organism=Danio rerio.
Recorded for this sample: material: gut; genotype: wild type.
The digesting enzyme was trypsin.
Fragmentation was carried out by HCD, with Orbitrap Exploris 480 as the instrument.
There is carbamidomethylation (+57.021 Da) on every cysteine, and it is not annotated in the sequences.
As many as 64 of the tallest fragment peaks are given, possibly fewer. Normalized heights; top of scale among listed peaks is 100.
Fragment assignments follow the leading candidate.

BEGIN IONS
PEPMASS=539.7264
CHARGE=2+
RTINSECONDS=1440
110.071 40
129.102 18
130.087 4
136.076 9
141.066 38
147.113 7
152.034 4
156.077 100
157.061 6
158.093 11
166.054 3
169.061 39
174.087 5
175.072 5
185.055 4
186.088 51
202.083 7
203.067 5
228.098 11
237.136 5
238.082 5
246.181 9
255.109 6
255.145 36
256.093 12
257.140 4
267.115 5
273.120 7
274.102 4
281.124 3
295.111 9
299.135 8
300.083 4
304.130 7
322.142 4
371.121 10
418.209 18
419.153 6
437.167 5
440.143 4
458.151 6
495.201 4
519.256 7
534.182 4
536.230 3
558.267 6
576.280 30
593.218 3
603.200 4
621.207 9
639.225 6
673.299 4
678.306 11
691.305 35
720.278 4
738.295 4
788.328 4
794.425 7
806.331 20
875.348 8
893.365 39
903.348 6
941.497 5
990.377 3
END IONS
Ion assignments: 156.077 is y1 | 255.145 is y2 | 418.209 is y3 | 519.256 is y4 | 576.280 is y5 | 691.305 is y6 | 806.331 is y7 | 893.365 is y8 | 186.088 is b2 | 273.120 is b3 | 237.136 is y2-H2O | 558.267 is y5-H2O | 673.299 is y6-H2O | 788.328 is y7-H2O | 875.348 is y8-H2O | 990.377 is y9-NH3 | 495.201 is y9-H2O^2 | 169.061 is b2-NH3 | 255.109 is b3-H2O | 256.093 is b3-NH3 | 371.121 is b4-NH3 | 158.093 is a2 | 174.087 is internal-NS-CO | 175.072 is internal-SD-CO | 185.055 is internal-SD-H2O | 202.083 is internal-NS | 203.067 is internal-SD | 274.102 is internal-DGT | 304.130 is internal-GTY-H2O | 322.142 is internal-GTY | 437.167 is internal-DGTY | 110.071 is immonium H | 136.076 is immonium Y
Best hit: ANSDDGTYVH
Match probability: 99%
Modified residues: none
Molecular formula: C44H63N13O19
Calculated mass: 1077.4363 Da
Error: +1.8 ppm
Share of listed intensity explained: 71%
Backbone bonds with an ion: 8 of 9
Protein: Apolipoprotein Bb, tandem duplicate 1 isoform X1 (apobb.1, A0A8M2B7H0)
Protein positions: 1659-1668
Species: Danio rerio
Order not shown by the fragments: A1-N2